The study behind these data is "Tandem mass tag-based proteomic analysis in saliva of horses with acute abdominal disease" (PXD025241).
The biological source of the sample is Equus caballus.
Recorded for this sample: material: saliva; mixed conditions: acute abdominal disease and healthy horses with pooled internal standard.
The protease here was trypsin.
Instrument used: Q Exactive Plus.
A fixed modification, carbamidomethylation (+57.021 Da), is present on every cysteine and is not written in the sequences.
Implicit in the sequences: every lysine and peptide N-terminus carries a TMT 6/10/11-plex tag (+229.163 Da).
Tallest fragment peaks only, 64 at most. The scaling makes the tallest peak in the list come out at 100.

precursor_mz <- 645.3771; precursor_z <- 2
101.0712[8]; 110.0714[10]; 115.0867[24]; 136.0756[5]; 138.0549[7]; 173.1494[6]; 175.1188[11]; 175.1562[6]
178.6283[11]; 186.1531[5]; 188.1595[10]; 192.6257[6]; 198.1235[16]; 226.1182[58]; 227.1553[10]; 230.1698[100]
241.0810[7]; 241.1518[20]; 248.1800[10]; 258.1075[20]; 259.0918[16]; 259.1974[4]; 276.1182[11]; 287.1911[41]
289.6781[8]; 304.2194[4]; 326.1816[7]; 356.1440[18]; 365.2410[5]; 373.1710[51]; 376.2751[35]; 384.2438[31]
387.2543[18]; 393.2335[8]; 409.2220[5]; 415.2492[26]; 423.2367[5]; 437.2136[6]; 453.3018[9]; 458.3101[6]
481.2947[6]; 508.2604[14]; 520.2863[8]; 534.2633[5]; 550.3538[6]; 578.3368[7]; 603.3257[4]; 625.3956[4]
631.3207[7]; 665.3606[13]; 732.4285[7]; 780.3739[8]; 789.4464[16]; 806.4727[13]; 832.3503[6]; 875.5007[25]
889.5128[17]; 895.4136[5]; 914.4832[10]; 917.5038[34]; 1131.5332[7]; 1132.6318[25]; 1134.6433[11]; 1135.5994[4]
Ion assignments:
376.2751	y1 +K
578.3368	y3 +SD
665.3606	y4 +S
875.5007	y6 +PL
287.1911	b1 +G
415.2492	b2 +Q
625.3956	b4 +PL
914.4832	b7 +SSD
259.1974	a1
387.2543	a2
101.0712	imm Q
230.1698	cleaved tag
Likeliest peptide: GQPLSSDK
Estimated probability: 95%
Mods: only the fixed ones | Elemental formula: C50[13C]8H98N12[15N]2O18 | Monoisotopic mass: 1288.7393 Da | Precursor error: +0.3 ppm | Explained intensity: 31% | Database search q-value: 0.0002 | Protein match: Ig mu chain C region (IGHM, A0A3Q2H908) | Location: 496-503 | Neutral mass: 1288.740 Da